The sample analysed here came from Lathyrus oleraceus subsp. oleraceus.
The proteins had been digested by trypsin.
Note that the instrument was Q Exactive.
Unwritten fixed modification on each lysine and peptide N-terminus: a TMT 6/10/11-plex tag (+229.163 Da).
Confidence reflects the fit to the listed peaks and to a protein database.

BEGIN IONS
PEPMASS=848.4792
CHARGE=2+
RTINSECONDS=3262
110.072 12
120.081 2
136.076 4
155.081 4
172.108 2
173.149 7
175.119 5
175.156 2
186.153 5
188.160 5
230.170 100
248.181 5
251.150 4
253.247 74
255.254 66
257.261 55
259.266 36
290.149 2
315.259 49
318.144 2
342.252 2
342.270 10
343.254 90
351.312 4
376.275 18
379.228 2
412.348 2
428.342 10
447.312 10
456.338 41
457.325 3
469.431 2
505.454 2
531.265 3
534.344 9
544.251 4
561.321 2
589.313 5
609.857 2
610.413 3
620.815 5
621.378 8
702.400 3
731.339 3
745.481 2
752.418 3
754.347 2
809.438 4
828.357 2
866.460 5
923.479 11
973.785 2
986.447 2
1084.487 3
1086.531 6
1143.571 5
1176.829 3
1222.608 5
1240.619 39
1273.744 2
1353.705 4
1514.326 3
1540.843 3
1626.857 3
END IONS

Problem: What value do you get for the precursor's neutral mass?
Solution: Neutral mass = 2 × (m/z − 1.00728) = 1694.944 Da.

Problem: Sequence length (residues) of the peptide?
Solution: Its length is 13 residues.

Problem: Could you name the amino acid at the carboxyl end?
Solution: That is lysine (K).

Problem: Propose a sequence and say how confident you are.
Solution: IIPGYGGGMSSAK
Assignment confidence: almost certain, 99%
Also possible: none in contention

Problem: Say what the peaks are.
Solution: {"136.076": "immonium Y", "155.081": "int PG", "230.170": "tag ion", "315.259": "a1", "318.144": "int PGY", "343.254": "b1", "376.275": "y1", "428.342": "a2", "447.312": "y2", "456.338": "b2", "534.344": "y3", "610.413": "b4", "620.815": "y11^2", "621.378": "y4", "752.418": "y5", "809.438": "y6", "866.460": "y7", "923.479": "y8", "1143.571": "y10", "1222.608": "y11-H2O", "1240.619": "y11", "1353.705": "y12"}

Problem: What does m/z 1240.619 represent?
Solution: m/z 1240.619 is assigned as y11, that is, the last 11 residues (PGYGGGMSSAK), charge 1+.

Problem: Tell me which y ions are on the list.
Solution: y1, y2, y3, y4, y5, y6, y7, y8, y10, y11 and y12.